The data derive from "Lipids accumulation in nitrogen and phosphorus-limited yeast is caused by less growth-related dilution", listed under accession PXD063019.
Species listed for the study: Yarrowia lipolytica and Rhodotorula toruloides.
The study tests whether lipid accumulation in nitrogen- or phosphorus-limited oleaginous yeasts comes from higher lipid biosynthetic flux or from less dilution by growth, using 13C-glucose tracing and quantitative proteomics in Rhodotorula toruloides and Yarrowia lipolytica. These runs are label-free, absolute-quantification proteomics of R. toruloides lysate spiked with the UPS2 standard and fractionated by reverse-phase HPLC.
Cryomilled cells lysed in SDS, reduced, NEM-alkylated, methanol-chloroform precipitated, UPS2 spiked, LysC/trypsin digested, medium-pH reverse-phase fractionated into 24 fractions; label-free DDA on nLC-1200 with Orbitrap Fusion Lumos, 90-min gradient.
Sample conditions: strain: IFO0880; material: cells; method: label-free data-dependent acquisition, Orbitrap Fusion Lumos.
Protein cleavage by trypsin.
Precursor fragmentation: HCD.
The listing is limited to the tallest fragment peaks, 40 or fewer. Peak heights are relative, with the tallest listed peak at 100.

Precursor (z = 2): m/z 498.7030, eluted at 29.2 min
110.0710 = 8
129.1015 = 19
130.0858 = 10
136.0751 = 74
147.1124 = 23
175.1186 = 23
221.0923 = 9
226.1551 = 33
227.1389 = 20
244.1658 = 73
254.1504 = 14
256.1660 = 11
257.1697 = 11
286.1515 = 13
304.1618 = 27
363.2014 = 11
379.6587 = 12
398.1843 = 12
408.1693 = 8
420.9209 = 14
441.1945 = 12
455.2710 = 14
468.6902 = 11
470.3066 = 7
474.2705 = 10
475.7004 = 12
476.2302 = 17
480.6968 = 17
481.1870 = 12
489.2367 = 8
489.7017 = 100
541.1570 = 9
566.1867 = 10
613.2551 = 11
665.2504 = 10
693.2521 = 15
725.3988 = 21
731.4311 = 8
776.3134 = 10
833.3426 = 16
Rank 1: YGYDAVER, carrying an aluminium ion in place of three protons (+23.958 Da) at an undetermined site
Confidence in the match: 90%
Precursor neutral mass: 995.391 Da
Peak labels:
y1+: 175.1186
y2+: 304.1618
y4+: 474.2705
y5+: 613.2551
y6+: 776.3134
y7+: 833.3426
b2+: 221.0923
b6+: 693.2521
y2-H2O+: 286.1515
y6-H2O++: 379.6587
y7-H2O++: 408.1693
a6+: 665.2504
p-H2O++: 489.7017
imm. Y: 136.0751